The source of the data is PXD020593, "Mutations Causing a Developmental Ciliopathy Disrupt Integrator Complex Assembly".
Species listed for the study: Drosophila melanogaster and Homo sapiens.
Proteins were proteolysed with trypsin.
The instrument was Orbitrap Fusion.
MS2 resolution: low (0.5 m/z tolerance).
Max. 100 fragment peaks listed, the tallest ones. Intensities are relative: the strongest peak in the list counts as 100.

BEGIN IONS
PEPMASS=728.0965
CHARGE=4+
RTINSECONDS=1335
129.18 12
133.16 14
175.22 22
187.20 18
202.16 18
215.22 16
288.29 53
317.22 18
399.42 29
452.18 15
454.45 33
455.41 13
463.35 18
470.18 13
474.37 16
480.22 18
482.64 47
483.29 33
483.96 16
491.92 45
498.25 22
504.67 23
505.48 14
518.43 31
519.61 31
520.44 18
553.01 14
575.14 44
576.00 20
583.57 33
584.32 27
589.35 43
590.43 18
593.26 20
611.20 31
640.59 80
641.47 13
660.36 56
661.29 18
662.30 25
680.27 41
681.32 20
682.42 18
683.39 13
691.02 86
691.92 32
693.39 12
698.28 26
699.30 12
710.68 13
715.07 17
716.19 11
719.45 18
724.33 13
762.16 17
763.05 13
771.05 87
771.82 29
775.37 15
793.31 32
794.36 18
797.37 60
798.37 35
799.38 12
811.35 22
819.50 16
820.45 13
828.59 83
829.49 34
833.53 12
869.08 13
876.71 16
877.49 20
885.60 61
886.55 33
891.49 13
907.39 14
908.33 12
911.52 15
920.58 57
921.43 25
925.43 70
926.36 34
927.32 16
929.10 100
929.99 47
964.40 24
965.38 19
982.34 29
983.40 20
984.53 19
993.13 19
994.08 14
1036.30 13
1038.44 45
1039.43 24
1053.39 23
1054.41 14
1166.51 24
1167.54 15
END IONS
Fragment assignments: 175.22 = y1 | 288.29 = y2 | 518.43 = y4 | 589.35 = y5 | 660.36 = y6 | 797.37 = y7 | 1038.44 = y9 | 1166.51 = y10 | 640.59 = y11(2+) | 691.02 = y12(2+) | 771.05 = y13(2+) | 828.59 = y14(2+) | 885.60 = y15(2+) | 929.10 = y16(2+) | 498.25 = b4 | 611.20 = b5 | 698.28 = b6 | 811.35 = b7 | 982.34 = b9 | 491.92 = b9(2+) | 1053.39 = b10 | 480.22 = b4-H2O | 593.26 = b5-H2O | 680.27 = b6-H2O | 463.35 = b8(2+) or y8(2+) | 907.39 = b8-H2O or y8-H2O | 925.43 = y8 or b8 | 964.40 = b9-H2O or y17(2+) | 993.13 = y18(2+) or b18(2+) | 590.43 = y5 iso1 | 661.29 = y6 iso1 | 681.32 = b6-H2O iso1 | 699.30 = b6 iso1 | 798.37 = y7 iso1 | 983.40 = b9 iso1 | 1039.43 = y9 iso1 | 1054.41 = b10 iso1 | 1167.54 = y10 iso1
Best candidate: EC[Carbamidomethyl]AHLSLNGASNDC[Carbamidomethyl]TLQLQHAATELR
Posterior probability: 0.99
Modified residues: carbamidomethylation on C2 and carbamidomethylation on C14
Precursor mass error: +0.4 ppm
Bond coverage: 19 of 25
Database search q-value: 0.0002
From protein: Integrator complex subunit 14 (IntS14, Q9VPY0)
Position in protein: 526-551
Species: Drosophila melanogaster
Neutral mass: 2908.357 Da
Residues whose order the peaks leave open: E1-H4, N8-G9, L18-Q19, T23-E24